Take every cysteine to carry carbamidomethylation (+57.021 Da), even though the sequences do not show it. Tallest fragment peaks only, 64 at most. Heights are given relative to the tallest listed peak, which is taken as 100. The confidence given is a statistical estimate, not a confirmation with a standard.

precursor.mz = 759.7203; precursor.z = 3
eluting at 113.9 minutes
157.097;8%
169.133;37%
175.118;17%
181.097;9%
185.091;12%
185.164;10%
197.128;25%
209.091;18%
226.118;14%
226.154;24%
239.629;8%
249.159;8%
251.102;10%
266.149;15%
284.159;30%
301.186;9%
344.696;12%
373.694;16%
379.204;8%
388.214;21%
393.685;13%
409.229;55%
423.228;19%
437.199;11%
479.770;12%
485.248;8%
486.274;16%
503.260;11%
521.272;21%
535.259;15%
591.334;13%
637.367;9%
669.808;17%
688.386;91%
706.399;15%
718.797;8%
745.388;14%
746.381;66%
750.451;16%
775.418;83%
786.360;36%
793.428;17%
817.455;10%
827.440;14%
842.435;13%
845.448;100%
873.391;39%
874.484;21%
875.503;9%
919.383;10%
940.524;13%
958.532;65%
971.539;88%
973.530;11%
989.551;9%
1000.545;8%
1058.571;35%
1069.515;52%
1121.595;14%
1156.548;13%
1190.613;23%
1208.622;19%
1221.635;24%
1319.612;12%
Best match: [-17.0265]-QPPKSPQVLYSPVSPLS[+79.9663]PHR, probability 99%
Mods: cyclisation to pyroglutamate on the N-terminus and phosphorylation on S17; Elemental formula: C101H158N27O31P; Calculated monoisotopic mass: 2276.1355 Da; Error: +1.6 ppm; Matched intensity: 87%; Bond coverage: 11 of 19; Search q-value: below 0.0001; Residues whose order the peaks leave open: Q1-P2, P3-S5, P6-Q7, P12-V13, P15-S17, P18-H19
Identified fragments:
internal SP-28	157.097
internal PV-28	169.133
y1	175.118
a2	181.097
internal SP	185.091
internal PV	197.128
b2	209.091
internal PQ	226.118
internal PK	226.154
y4-98^2+	239.629
internal YS	251.102
internal SPV-18	266.149
internal SPV	284.159
y6-98^2+	344.696
b7^2+	373.694
y7-98^2+	388.214
y6^2+	393.685
y3	409.229
b8^2+	423.228
y7^2+	437.199
b9^2+	479.770
y9-98^2+	486.274
b5-18	503.260
b5	521.272
y9^2+	535.259
y5-98	591.334
internal PKSPQV	637.367
y6-98	688.386
b7	746.381
y7-98	775.418
y6	786.360
a8	817.455
b8-18	827.440
b8	845.448
y7	873.391
y8-98	874.484
b9-18	940.524
b9	958.532
y9-98	971.539
y10-98	1058.571
y9	1069.515
b10	1121.595
y10	1156.548
b11-18	1190.613
b11	1208.622
y11-98	1221.635
y11	1319.612

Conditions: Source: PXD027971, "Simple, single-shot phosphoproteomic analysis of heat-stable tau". Species listed for the study: Macaca mulatta and Rattus norvegicus. Sample conditions: material: dorsolateral prefrontal cortex; time: 25.3 years of age; age group: aged; extract: heat-stable fraction, TiO2 phosphopeptide enrichment. Enzyme used for proteolysis: trypsin. These spectra were measured on Q Exactive.